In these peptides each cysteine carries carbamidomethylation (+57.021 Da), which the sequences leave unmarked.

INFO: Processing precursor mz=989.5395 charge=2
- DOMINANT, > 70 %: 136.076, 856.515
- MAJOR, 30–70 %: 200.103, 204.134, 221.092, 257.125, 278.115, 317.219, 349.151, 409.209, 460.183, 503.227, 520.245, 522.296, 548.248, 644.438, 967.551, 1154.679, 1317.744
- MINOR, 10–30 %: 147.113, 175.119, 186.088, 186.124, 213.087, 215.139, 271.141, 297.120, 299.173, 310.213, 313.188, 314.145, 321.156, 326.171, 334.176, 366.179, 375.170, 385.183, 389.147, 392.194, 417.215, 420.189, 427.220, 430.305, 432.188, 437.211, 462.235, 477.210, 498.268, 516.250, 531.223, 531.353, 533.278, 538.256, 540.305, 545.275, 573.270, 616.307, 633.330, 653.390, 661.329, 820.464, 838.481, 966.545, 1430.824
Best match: YGGAQALYGIQPDLTILGK
Conf.: 99%
Molecular formula: C91H144N22O27 | Explained intensity: 69% | Protein match: Glutamate-1-semialdehyde 2,1-aminomutase (hemL, A0A0K2GJ57) | Measured neutral mass: 1977.064 Da | Residues whose order the peaks leave open: Y1-G2, G9-Q11, P12-D13
Ion assignments: imm. Y (136.08) | y(1) (147.11) | int GGA (186.09) | y(2)-H2O (186.12) | int AQ (200.10) | y(2) (204.13) | int PD (213.09) | int LT (215.14) | b(2) (221.09) | int GAQ (257.13) | int AQA (271.14) | b(3) (278.12) | int GIQ (299.17) | int QAL (313.19) | int GGAQ (314.15) | y(3) (317.22) | a(4) (321.16) | int PDL (326.17) | int LYG (334.18) | b(4) (349.15) | int PDLT (427.22) | y(4) (430.31) | b(5)-NH3 (460.18) | int YGIQ (462.24) | b(5) (477.21) | b(6)-NH3 (531.22) | y(5) (531.35) | int PDLTI (540.31) | b(6) (548.25) | y(6) (644.44) | int PDLTIL (653.39) | b(7) (661.33) | y(8) (856.52) | y(9)-NH3 (967.55) | y(11) (1154.68) | y(12) (1317.74) | y(13) (1430.82)

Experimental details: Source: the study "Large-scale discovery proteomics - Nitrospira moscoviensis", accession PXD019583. The sample was prepared from Nitrospira moscoviensis. Sample details: strain: M-1; genome: NZ_CP011801.1; material: cells; medium: NOB mineral salts medium with nitrite; setting: membrane bioreactor, steady state; extract: membrane protein fraction (DDM solubilised). Digestion was done with trypsin. MS used: Q Exactive.